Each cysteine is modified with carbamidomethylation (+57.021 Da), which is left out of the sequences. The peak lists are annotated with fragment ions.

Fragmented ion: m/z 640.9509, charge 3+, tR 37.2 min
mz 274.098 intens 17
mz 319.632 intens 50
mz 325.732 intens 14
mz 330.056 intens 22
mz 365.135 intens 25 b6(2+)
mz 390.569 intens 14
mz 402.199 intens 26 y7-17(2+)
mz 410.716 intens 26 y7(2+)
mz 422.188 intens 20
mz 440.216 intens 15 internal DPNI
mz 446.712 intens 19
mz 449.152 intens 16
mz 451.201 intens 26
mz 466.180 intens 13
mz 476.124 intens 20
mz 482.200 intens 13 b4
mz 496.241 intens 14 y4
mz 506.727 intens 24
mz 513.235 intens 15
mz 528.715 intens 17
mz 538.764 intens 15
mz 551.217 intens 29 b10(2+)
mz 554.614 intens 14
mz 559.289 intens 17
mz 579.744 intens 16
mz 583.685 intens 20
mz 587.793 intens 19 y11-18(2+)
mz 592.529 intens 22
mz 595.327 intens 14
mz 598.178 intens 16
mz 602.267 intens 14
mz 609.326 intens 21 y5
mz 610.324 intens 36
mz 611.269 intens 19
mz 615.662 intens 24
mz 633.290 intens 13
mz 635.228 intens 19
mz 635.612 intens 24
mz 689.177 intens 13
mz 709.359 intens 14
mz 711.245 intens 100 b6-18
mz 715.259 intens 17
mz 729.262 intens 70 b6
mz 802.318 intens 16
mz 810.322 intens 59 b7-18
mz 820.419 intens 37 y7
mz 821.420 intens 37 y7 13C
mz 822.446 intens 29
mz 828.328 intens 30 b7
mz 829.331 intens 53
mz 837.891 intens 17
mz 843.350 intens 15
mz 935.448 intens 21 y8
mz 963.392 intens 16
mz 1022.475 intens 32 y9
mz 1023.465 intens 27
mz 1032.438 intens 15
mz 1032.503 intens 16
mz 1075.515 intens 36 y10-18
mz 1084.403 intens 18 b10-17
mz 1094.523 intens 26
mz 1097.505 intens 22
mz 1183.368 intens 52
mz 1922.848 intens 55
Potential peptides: {"HENTCSVASDPNIDFSK": "near certain, 99%"}
PTMs: only the fixed ones; Molecular formula: C79H121N23O31S; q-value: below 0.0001; Protein: PrcB C-terminal (SAMN05444388_10351, A0A1M5KFK6); Species: Flavobacterium johnsoniae; Neutral mass: 1919.831 Da

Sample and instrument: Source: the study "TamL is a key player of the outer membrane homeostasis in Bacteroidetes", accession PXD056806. Species: Flavobacterium johnsoniae. Recorded for this sample: medium: CYE medium. Proteins were cut into peptides with trypsin. These spectra were measured on timsTOF Pro.